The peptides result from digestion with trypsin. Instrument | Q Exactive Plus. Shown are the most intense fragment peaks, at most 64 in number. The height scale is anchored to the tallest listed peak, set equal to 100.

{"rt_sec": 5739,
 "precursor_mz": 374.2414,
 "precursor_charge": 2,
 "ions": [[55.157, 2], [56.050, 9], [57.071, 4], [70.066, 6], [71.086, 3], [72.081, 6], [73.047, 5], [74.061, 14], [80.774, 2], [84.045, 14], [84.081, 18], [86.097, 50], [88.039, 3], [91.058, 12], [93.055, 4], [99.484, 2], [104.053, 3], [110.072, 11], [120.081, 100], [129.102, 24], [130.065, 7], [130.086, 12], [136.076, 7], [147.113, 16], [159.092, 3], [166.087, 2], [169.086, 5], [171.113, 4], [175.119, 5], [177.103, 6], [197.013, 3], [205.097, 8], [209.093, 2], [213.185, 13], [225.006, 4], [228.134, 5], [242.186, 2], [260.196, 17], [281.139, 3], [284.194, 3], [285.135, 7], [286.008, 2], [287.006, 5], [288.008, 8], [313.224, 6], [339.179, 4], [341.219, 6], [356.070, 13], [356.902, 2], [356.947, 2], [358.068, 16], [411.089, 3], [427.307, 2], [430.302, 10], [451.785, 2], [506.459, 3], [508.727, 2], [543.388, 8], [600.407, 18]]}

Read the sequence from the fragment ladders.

Precursor at m/z 374.2414 and 2+, hence neutral mass 746.468 Da.

y series (read from the C-terminus; start 19.018, water plus a proton):
y1 147.113: +128.095 = K
y2 260.196: +113.083 = L/I
y4 430.302: +170.106 = a gap that could be A + V, or G + L/I
y5 543.388: +113.086 = L/I
y6 600.407: +57.019 = G
End of the y ladder to MH+: 147.07 = F

Putting the steps together: FGL[170.106 Da]LK. This is not a full sequence. Leu and Ile weigh the same, so both are written L.

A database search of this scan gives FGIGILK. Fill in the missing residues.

170.106: GI, 170.106 by calculation
The whole peptide comes to 746.469 Da, against 746.468 measured.

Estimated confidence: secure, 98%
Assigned peaks:
120.081,imm(F)
86.097,imm(L/I)
129.102,y1-H2O
84.081,imm(K-NH3)
600.407,y6
260.196,y2
147.113,y1
130.086,y1-NH3
430.302,y4
543.388,y5
205.097,b2
177.103,a2
341.219,internal GIGI
228.134,internal GIG
171.113,internal GI
284.194,internal IGI
242.186,y2-H2O